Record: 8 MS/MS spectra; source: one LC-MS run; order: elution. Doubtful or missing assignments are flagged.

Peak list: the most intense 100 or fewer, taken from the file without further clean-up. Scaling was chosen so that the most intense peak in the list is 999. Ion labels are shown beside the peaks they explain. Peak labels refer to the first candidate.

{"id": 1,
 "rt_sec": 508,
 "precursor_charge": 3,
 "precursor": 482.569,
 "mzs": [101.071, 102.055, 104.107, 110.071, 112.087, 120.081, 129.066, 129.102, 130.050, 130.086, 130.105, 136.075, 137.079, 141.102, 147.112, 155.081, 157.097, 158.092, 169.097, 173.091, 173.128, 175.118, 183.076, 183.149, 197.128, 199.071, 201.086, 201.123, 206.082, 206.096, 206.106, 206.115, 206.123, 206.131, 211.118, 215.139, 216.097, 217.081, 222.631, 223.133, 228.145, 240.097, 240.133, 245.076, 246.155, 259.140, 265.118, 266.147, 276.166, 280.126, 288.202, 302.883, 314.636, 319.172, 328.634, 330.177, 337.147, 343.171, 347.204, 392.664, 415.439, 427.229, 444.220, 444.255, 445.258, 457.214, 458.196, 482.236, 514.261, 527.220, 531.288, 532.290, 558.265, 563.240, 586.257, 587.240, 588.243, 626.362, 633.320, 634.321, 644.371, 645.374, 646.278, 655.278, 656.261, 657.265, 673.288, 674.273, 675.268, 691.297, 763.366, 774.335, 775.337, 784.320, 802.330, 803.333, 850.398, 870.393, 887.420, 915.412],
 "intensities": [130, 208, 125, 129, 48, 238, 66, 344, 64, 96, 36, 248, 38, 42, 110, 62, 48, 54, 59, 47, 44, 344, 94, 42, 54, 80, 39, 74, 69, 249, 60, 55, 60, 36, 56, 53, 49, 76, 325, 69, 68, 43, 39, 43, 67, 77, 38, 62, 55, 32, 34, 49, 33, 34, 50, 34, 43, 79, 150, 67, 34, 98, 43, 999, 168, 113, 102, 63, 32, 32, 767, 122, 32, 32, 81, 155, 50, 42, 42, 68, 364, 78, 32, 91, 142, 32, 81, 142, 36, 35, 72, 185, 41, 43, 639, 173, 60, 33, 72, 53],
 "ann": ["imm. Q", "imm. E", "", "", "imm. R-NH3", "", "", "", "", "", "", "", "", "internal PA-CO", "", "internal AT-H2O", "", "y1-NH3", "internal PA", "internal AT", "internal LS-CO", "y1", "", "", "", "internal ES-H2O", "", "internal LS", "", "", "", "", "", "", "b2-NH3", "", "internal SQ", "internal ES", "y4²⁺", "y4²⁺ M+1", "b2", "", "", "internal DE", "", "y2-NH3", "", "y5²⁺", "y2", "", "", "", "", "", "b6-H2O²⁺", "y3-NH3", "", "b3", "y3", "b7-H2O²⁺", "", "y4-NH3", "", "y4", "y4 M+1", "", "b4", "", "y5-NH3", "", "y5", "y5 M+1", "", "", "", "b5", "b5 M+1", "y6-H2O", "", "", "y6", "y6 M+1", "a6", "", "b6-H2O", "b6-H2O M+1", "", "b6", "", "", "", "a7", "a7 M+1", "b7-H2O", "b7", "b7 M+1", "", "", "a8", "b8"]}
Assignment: ARN(deam)DESQLSPATR
P(correct): 0.85
Not ruled out: ARNDESQ(deam)LSPATR, 0.15
Positional isomers that this scan does not fully resolve.

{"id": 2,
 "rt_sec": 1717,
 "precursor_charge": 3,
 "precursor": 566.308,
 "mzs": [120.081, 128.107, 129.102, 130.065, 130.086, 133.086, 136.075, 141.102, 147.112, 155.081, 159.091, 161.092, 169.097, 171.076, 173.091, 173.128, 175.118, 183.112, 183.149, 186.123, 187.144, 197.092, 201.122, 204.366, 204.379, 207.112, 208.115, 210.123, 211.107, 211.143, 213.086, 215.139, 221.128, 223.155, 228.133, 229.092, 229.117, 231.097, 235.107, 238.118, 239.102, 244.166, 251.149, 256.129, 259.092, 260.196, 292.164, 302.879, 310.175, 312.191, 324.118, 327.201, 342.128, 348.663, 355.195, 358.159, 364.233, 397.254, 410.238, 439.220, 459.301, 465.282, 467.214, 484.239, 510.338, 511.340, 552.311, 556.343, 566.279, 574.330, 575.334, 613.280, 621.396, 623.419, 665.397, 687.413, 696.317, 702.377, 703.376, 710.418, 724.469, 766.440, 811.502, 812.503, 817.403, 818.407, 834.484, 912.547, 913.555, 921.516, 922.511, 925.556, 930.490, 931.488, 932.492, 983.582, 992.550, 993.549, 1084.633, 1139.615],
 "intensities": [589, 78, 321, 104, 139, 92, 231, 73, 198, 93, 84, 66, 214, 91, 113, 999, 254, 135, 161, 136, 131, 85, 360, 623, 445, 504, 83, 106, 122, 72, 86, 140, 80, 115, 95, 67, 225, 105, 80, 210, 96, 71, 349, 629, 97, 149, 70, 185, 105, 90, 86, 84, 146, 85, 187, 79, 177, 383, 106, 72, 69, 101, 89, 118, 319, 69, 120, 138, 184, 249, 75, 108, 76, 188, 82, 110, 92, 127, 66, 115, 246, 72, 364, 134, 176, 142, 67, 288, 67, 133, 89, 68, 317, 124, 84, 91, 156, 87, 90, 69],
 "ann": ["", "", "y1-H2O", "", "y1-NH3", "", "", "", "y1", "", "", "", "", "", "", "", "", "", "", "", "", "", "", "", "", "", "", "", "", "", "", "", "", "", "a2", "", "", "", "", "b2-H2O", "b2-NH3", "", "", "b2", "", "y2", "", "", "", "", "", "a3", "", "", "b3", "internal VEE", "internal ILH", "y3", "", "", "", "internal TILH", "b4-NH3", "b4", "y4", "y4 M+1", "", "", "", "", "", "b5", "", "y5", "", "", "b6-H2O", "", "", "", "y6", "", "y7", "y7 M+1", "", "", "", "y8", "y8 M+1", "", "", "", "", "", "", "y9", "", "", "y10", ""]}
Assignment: (ac)-VNVEETATSTILHIK
P(correct): 0.85

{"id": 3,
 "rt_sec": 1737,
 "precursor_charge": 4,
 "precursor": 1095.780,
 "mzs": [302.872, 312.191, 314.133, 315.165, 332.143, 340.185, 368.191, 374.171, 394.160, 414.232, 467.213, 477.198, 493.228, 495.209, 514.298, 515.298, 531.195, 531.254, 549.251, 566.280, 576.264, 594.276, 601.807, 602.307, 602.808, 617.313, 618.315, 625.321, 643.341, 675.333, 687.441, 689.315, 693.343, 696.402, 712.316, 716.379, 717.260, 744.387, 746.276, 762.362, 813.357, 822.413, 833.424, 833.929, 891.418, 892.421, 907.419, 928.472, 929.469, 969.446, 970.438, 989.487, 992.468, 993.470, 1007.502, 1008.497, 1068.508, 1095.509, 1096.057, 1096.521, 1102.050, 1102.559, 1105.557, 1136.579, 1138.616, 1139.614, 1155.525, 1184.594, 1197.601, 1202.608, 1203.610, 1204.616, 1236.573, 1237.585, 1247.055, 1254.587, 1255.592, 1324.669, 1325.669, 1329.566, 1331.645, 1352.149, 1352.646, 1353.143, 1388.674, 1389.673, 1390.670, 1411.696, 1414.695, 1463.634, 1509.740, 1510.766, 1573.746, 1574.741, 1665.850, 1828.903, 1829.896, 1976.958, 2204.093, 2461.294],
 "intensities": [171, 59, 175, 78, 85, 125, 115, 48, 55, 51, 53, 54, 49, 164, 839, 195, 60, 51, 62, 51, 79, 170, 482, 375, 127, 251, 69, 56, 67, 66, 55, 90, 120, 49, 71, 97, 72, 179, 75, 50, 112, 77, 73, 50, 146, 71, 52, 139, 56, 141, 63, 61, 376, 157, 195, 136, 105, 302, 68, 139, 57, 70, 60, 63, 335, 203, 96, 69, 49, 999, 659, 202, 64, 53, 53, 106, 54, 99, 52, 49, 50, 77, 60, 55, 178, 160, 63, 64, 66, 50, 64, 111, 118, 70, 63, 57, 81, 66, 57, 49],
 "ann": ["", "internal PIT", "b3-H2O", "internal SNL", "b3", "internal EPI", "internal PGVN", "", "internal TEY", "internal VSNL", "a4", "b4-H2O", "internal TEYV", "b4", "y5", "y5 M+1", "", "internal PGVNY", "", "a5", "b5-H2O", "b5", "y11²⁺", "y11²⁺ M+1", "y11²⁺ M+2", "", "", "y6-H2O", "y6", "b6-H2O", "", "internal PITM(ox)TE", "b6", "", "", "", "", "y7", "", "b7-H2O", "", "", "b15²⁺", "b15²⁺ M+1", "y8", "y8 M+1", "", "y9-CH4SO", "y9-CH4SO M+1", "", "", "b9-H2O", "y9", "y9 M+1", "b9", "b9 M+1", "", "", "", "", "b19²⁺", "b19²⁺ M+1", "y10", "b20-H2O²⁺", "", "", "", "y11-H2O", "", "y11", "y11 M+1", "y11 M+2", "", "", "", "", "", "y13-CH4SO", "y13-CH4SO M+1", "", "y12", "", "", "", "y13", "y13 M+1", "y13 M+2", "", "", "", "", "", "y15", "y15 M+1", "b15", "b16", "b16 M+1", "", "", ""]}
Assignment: TTEYVVSNLKPGVNYYFQVSAVNC(cam)AGQGEPITM(ox)TEPAQAK at M+2
P(correct): 0.80
Not ruled out: TTEYVVSNLKPGVNYYFQVSAVN(deam)C(cam)AGQGEPITM(ox)TEPAQAK at M+1, 0.05
Deamidation and a 13C precursor both add about 1 Da.

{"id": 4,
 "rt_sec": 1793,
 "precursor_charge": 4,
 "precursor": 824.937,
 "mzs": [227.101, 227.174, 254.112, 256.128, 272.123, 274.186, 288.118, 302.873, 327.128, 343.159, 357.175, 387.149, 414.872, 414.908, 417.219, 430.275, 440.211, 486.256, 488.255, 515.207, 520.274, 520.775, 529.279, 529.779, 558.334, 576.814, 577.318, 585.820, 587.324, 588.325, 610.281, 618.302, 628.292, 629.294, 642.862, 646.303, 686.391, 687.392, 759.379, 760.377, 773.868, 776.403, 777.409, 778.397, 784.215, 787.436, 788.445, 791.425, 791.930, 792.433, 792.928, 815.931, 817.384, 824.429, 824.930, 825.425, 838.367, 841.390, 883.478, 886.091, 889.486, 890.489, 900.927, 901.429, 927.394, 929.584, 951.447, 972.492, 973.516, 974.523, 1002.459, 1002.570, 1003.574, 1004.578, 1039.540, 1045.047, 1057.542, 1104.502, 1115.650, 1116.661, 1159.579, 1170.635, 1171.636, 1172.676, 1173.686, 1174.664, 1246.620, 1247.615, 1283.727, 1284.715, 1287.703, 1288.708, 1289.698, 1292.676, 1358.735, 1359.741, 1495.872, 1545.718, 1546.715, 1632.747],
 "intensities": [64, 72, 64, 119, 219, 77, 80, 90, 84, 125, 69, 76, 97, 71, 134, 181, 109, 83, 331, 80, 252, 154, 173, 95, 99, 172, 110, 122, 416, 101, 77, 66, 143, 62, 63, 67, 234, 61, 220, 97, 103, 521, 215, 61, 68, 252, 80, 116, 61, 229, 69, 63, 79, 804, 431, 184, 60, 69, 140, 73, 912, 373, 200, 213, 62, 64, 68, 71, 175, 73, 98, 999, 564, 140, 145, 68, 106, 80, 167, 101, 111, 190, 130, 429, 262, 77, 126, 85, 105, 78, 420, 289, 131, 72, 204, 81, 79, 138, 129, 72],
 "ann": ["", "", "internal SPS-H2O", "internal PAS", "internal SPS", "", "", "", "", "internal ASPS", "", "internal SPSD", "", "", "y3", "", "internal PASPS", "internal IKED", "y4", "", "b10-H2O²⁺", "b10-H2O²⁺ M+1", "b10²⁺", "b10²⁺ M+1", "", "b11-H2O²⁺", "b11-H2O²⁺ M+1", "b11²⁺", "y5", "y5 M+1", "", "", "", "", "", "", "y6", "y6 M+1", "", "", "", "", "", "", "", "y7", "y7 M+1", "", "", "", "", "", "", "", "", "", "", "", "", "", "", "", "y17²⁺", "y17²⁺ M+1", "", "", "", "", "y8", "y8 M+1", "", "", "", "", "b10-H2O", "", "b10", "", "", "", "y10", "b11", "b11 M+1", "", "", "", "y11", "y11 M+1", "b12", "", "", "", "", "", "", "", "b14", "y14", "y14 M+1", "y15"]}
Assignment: VVIKEDGTQSLIIVPASPSDSGEWTVVAQNR at M+1
P(correct): 0.90

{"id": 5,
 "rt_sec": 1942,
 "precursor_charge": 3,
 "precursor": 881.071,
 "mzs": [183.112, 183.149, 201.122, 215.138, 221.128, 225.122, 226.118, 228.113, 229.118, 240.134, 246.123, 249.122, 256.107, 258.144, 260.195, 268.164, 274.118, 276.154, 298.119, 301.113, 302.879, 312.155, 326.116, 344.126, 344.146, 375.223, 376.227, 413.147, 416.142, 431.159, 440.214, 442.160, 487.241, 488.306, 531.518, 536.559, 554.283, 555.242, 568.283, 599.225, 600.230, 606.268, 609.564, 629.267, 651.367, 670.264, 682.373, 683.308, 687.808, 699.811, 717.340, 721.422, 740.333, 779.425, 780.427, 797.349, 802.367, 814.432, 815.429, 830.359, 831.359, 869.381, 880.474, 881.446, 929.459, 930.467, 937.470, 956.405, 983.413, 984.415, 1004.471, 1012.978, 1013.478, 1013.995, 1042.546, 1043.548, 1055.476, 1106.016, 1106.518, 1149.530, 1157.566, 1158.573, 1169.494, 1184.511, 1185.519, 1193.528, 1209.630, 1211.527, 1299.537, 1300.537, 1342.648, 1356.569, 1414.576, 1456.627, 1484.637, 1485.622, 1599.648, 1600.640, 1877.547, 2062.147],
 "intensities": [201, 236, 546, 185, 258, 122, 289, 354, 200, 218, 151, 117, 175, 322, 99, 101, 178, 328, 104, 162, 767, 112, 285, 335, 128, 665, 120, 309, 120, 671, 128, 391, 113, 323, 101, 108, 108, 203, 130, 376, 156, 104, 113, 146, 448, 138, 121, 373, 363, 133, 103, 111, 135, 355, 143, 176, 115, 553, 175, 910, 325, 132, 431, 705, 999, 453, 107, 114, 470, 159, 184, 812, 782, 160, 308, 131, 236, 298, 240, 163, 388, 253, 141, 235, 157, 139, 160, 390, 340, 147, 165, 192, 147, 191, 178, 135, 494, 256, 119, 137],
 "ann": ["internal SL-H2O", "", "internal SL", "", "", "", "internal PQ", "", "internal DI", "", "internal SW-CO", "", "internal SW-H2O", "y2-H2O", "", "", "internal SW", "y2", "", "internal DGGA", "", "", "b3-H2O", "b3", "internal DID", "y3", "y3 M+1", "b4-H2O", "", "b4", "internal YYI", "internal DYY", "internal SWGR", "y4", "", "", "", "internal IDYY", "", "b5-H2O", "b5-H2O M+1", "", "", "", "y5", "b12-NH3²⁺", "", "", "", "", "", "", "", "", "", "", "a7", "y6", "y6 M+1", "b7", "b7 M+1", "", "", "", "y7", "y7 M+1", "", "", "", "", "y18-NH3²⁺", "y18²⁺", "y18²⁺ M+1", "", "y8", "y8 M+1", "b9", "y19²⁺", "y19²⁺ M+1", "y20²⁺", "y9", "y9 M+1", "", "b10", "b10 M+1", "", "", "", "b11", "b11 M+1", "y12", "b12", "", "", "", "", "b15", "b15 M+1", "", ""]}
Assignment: C(pyrocam)SLSWGRPQEDGGADIDYYIVEK
P(correct): 0.70

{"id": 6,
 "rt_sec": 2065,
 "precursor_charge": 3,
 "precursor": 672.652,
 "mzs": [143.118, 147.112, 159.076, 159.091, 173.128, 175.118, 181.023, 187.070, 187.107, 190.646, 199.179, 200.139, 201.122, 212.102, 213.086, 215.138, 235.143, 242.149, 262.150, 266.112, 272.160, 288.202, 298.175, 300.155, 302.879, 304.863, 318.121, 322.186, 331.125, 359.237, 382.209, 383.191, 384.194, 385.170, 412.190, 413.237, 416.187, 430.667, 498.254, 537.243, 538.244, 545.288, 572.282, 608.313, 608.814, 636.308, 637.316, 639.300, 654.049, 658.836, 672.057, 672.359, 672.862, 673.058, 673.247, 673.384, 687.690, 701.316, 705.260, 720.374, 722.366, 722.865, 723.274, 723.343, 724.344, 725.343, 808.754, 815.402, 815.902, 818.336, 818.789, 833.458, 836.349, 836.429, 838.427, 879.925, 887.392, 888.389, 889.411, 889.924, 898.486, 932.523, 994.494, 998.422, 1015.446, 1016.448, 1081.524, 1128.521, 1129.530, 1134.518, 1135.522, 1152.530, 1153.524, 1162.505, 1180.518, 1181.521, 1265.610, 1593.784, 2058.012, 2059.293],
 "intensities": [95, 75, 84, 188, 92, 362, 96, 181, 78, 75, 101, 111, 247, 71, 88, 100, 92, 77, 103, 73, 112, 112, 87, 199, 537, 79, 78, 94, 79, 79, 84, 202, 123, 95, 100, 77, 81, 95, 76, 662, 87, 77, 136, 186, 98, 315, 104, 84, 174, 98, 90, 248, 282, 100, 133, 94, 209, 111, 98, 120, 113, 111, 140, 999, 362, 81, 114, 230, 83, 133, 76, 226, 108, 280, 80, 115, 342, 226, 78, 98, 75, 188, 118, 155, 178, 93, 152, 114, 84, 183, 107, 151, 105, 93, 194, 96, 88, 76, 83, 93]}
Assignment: no reliable match

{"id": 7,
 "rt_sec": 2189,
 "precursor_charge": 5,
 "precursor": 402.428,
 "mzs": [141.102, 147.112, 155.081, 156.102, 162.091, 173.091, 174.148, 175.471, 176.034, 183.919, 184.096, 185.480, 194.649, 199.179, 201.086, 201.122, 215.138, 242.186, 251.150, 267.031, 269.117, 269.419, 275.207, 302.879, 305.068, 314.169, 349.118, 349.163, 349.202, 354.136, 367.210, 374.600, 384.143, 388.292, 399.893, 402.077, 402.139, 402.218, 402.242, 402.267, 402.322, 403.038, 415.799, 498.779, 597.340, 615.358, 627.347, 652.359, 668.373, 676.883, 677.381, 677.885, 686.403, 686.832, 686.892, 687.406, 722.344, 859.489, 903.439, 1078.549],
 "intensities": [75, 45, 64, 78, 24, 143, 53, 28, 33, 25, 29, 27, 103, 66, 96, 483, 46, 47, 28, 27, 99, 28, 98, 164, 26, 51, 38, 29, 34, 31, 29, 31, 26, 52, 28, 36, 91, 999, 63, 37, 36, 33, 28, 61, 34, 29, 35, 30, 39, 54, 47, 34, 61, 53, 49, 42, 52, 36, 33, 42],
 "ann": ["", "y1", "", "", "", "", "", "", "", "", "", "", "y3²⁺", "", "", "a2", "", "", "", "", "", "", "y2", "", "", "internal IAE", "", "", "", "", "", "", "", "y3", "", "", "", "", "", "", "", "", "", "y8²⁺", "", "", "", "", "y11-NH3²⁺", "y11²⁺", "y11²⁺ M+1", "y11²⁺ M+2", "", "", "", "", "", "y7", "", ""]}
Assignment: DIAEIIKDIHNLEDIKK at M+1
P(correct): 0.90

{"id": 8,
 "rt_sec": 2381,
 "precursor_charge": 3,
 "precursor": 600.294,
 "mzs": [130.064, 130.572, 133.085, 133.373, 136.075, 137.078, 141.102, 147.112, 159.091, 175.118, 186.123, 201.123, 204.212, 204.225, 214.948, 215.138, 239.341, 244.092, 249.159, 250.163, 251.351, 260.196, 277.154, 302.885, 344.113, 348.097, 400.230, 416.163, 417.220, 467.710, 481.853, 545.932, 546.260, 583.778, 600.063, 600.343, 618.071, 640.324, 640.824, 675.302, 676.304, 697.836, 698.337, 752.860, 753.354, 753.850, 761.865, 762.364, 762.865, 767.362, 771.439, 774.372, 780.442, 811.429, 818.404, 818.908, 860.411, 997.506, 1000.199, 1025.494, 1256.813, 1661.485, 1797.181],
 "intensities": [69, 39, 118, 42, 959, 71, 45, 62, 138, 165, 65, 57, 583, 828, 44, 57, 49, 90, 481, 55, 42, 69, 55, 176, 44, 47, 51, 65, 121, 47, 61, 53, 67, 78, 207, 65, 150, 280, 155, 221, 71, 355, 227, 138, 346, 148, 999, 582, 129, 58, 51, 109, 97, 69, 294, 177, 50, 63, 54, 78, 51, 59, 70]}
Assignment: unassigned

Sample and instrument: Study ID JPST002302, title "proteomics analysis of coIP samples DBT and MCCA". Organism: Mus musculus. Co-immunoprecipitation proteomics from mouse hearts to examine interaction partners of BCKDH complex component DBT and of MCCA in wild type versus mitolnc-deficient mice. Specific antibody pull-downs are compared with IgG control pull-downs, with three biological replicates per group, each analysed as several runs. Recorded for this sample: genotype: wild type; treatment: anti-MCCA antibody pull-down. Digest: trypsin. Acquisition details: instrument Q Exactive, fragmentation HCD.